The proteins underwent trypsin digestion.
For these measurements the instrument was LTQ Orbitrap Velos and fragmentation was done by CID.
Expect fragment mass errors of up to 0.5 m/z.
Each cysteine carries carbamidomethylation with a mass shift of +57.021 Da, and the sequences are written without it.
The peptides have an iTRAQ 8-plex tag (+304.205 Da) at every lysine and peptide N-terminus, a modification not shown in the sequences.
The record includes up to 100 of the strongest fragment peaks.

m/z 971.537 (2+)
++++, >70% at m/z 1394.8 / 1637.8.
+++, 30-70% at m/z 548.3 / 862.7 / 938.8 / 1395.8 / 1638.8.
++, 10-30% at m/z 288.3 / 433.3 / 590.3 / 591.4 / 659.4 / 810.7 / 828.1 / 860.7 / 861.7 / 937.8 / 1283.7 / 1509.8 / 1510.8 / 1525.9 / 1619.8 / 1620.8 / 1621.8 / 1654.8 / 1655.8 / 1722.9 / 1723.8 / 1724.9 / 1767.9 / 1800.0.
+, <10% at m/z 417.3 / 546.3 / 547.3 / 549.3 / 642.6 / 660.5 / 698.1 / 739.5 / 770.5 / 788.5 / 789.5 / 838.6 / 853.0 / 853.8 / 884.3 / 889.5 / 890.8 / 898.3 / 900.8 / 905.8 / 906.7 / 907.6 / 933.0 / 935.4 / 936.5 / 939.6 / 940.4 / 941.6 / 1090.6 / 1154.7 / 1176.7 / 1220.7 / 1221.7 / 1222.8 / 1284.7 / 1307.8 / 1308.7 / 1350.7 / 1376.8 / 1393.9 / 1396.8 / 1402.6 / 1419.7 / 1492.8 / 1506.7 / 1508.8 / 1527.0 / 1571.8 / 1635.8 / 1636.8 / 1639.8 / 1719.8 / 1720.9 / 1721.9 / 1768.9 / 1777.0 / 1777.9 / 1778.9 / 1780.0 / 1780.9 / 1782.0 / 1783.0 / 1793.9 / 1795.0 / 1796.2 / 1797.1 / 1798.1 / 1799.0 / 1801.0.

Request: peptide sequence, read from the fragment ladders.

Precursor neutral mass is 1941.059 Da (m/z 971.537, charge state 2+).

From a start of water plus a proton (19.018), the y ions read from the C-terminal end:
y2 288.3: +269.3 = a gap (could be L/I + R, in either order)
y3 417.3: +129.0 = E
y4 546.3: +129.0 = E
y5 659.4: +113.1 = L/I
y6 788.5: +129.1 = E
y7 1220.7: +432.2 = K(+304.21)
y8 1307.8: +87.1 = S
y9 1394.8: +87.0 = S
y10 1509.8: +115.0 = D
Whole peptide (MH+) minus the last y ion: 432.3 = Q with the terminal +304.21

With a proton (1.007) as the starting point, the b ladder from the N-terminus reads:
b1 433.3: +432.3 = Q with the terminal +304.21
b2 548.3: +115.0 = D
b 1154.7: +606.4 = an unassigned stretch
b 1283.7: +129.0 = E
b 1396.8: +113.1 = L/I
b 1525.9: +129.1 = E
b 1654.8: +128.9 = E
b 1767.9: +113.1 = L/I
Subtract the last b ion from the whole peptide (MH+, less water): 156.2 = R

Matched to QDSSKELEELR, 1941.063 Da calc. Note that the steps do not separate L from I.

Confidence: secure, 99%
Labelled peaks: 288.3 = y2 | 417.3 = y3 | 433.3 = b1 | 546.3 = y4 | 548.3 = b2 | 549.3 = b2 iso1 | 659.4 = y5 | 660.5 = y5 iso1 | 698.1 = y9++ | 770.5 = y6-H2O | 788.5 = y6 | 789.5 = y6 iso1 | 828.1 = b9++ | 1154.7 = b5 | 1220.7 = y7 | 1221.7 = y7 iso1 | 1283.7 = b6 | 1284.7 = b6 iso1 | 1307.8 = y8 | 1308.7 = y8 iso1 | 1376.8 = y9-H2O | 1394.8 = y9 | 1395.8 = y9 iso1 | 1396.8 = b7 | 1492.8 = y10-NH3 | 1508.8 = b8-NH3 | 1509.8 = y10 | 1510.8 = y10 iso1 | 1525.9 = b8 | 1527.0 = b8 iso1 | 1636.8 = b9-H2O | 1637.8 = b9-NH3 | 1638.8 = b9-NH3 iso1 | 1654.8 = b9 | 1655.8 = b9 iso1 | 1767.9 = b10 | 1768.9 = b10 iso1